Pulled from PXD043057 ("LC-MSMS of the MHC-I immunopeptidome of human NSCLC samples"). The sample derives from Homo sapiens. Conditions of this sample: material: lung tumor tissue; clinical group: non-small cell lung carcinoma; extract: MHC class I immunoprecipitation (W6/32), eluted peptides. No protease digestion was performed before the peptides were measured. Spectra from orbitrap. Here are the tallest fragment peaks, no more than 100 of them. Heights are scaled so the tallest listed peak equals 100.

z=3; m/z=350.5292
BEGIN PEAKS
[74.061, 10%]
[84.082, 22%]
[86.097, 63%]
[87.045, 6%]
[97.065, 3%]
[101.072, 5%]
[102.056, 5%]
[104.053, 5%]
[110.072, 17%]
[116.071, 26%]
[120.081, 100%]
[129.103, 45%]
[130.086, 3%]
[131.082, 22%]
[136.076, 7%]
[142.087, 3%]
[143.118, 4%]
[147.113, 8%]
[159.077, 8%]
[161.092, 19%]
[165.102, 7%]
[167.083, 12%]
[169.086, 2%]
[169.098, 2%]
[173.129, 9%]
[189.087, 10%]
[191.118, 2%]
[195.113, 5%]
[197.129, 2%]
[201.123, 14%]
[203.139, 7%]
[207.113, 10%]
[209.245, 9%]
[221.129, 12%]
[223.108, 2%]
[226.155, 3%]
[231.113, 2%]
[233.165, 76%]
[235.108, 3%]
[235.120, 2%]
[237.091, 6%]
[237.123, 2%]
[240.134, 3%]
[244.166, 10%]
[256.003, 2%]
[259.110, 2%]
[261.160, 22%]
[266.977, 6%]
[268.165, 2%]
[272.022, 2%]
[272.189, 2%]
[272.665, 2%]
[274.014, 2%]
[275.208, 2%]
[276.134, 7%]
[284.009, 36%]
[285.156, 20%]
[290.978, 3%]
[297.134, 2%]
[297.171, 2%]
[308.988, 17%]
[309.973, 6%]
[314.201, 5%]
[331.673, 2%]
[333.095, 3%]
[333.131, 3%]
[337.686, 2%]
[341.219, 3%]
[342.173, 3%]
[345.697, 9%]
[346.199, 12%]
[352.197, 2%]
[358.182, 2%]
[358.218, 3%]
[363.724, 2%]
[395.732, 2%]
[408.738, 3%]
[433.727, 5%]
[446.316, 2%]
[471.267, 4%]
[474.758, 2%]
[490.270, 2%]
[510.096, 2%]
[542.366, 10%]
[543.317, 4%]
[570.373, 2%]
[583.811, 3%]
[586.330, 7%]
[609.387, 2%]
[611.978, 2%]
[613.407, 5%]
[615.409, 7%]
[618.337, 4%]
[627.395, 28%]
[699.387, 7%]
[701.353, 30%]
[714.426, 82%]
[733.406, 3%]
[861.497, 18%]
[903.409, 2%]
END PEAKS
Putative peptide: STFSGGRIPK
Confidence in the match: 0.99
Share of listed intensity explained: 42%
Cleavages seen: 6 of 9
Protein: Protein MCM10 homolog (MCM10, Q7L590)
Taxon: Homo sapiens
Observed mass: 1048.566 Da
Residues the ladder does not order: S1-T2, G6-I8
Fragment assignments: y1++ at 74.061 | Imm-K-NH3 at 84.082 | Imm-L/I at 86.097 | Imm-F at 120.081 | y1-H2O+ at 129.103 | y1-NH3+ at 130.086 | y1+ at 147.113 | a2+ at 161.092 | b2+ at 189.087 | y2-H2O+ at 226.155 | y2+ at 244.166 | y6++ at 314.201 | internal SGGR at 358.182 | y5+ at 570.373 | y6+ at 627.395 | y7+ at 714.426 | y8+ at 861.497